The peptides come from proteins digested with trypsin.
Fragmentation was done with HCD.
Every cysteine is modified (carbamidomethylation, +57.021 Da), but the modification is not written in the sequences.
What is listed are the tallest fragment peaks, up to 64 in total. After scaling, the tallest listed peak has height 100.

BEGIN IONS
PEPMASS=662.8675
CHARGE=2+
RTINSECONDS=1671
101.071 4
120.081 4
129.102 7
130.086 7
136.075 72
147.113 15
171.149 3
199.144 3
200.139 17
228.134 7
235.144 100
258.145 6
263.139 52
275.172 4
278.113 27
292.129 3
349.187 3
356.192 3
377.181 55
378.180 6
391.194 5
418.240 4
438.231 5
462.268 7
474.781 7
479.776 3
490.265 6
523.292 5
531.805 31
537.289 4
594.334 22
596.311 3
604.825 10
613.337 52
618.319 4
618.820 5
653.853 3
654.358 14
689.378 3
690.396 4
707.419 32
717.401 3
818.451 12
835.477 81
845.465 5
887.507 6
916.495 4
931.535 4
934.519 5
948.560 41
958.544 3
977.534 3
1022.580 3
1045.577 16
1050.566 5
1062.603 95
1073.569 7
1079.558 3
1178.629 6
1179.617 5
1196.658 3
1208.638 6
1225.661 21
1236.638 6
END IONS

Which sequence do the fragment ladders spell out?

The neutral mass calculated from the precursor m/z 662.8675 and charge 2+ is 1323.720 Da.

From a start of water plus a proton (19.018), the y ions read from the C-terminal end:
y1 147.113: +128.095 = K
y2 275.172: +128.059 = Q
y3 438.231: +163.059 = Y
y4 594.334: +156.103 = R
y5 707.419: +113.085 = L/I
y6 835.477: +128.058 = Q
y7 948.560: +113.083 = L/I
y8 1062.603: +114.043 = N
y9 1225.661: +163.058 = Y
Interval from the last y ion to the full peptide (MH+): 99.07 = V

The b series goes from the N-terminus, and its starting value is a proton (1.007):
b2 263.139: +262.132 = perhaps V + Y (order unknown)
b3 377.181: +114.042 = N
b4 490.265: +113.084 = L/I
b5 618.319: +128.054 = Q
b7 887.507: +269.188 = perhaps L/I + R (order unknown)
b8 1050.566: +163.059 = Y
b9 1178.629: +128.063 = Q
Subtracting water and the last b ion from MH+: 128.09 = K

With a calculated mass of 1323.730 Da, VYNIQIRYQK is the matched peptide. Caveat: nothing in these steps tells L from I.

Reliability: secure, 99%
Matched peaks:
101.071,imm Q
129.102,y1-H2O
130.086,y1-NH3
136.075,imm Y
147.113,y1
200.139,int(NI-CO)
228.134,int(NI)
235.144,a2
258.145,y2-NH3
263.139,b2
275.172,y2
278.113,int(YN)
292.129,int(YQ)
349.187,a3
356.192,int(NIQ)
377.181,b3
391.194,int(YNI)
418.240,y6 2+
438.231,y3
462.268,a4
474.781,y7 2+
490.265,b4
523.292,y8-NH3 2+
531.805,y8 2+
594.334,y4
604.825,y9-NH3 2+
613.337,y9 2+
618.319,b5
654.358,precursor-NH3 2+
690.396,y5-NH3
707.419,y5
818.451,y6-NH3
835.477,y6
887.507,b7
931.535,y7-NH3
948.560,y7
1022.580,a8
1045.577,y8-NH3
1050.566,b8
1062.603,y8
1178.629,b9
1208.638,y9-NH3
1225.661,y9